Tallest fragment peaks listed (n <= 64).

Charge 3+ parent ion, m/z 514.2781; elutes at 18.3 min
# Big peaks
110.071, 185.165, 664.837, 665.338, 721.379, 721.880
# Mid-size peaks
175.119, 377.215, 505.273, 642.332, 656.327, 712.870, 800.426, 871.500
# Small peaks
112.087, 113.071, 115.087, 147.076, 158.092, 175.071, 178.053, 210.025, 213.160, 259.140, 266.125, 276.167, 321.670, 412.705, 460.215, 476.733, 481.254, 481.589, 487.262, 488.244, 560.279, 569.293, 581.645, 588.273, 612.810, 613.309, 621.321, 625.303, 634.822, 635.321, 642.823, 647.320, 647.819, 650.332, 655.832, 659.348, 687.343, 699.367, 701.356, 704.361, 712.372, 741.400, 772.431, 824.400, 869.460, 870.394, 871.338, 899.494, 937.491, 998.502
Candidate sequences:
1. VISSREQVHQTTR	confident
Molecular formula: C63H109N23O22 | Monoisotopic mass: 1539.8118 Da | Share of listed intensity explained: 88% | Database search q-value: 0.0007 | Order taken from the database: S4-R5
Assignments:
  175.119 y1
  276.167 y2
  377.215 y3
  505.273 y4
  642.332 y5
  321.670 y5++
  741.400 y6
  869.460 y7
  998.502 y8
  621.321 y10++
  664.837 y11++
  721.379 y12++
  481.254 y12+++
  213.160 b2
  800.426 b7
  899.494 b8
  158.092 y1-NH3
  259.140 y2-NH3
  487.262 y4-H2O
  488.244 y4-NH3
  625.303 y5-NH3
  569.293 y9-NH3++
  612.810 y10-NH3++
  655.832 y11-H2O++
  656.327 y11-NH3++
  712.372 y12-H2O++
  712.870 y12-NH3++
  185.165 a2
  772.431 a7
  871.500 a8
  147.076 internal SS-CO
  175.071 internal SS
  266.125 internal HQ
  460.215 internal SSRE
  110.071 immonium H
  112.087 immonium R-NH3
  481.589 y12+++ isotope
  613.309 y10-NH3++ isotope
  665.338 y11++ isotope
  721.880 y12++ isotope

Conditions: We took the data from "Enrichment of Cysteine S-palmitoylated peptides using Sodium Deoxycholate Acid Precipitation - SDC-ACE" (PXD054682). Organisms in this study: Acyrthosiphon pisum and Mus musculus. The sample: material: tissue membrane protein fraction (pooled TMT mix of six tissues); tmt channels: kidney, heart, brain, liver, brown adipose tissue, white adipose tissue (2 replicates each), tissue mixture; extract: SDC-ACE enriched de-palmitoylated peptides; method: TMTpro labelling, high pH RP fractionation, Orbitrap Exploris 480, HCD; fraction: high pH fraction 04. For digestion, trypsin was used. These are HCD spectra.